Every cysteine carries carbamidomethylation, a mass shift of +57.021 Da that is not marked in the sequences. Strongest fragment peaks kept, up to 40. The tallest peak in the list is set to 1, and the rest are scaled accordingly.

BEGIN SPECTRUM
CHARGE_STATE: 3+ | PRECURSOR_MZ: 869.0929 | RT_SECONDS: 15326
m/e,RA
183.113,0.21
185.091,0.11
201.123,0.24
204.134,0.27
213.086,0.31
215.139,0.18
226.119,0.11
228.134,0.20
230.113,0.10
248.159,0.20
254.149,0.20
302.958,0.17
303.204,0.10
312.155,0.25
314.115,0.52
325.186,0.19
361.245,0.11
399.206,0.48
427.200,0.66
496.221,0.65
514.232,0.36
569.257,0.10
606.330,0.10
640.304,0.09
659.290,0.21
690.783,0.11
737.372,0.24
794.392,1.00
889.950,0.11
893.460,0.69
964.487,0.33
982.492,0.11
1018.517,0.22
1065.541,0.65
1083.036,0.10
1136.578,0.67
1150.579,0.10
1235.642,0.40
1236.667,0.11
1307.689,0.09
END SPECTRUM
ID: (-17.03)-QMALSYFTATTTAVATAVGMNMLTK
Confidence: very strong, 99%
Lower-ranked matches: none
Elemental formula: C114H185N27O36S3 | Precursor mass error: -2.6 ppm | Matched intensity: 73% | Bond coverage: 13 of 24 | Protein match: Sideroflexin-2 (SFXN2, Q96NB2) | Species: Homo sapiens | Order not fixed by the main ion series: Q1-A3, Y6-A13, N21-M22, T24-K25
Peak labels: 248.16 [y2] | 361.25 [y3] | 606.33 [y5] | 737.37 [y6] | 794.39 [y7] | 893.46 [y8] | 964.49 [y9] | 1065.54 [y10] | 1136.58 [y11] | 1235.64 [y12] | 314.12 [b3] | 427.20 [b4] | 514.23 [b5] | 496.22 [b5-18] | 659.29 [b6-18] | 399.21 [a4] | 183.11 [internal-LS-18] | 201.12 [internal-LS] | 215.14 [internal-LT] | 228.13 [internal-AVG]

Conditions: Organism(s): Homo sapiens. For digestion, trypsin was used. Fragmentation was done with HCD.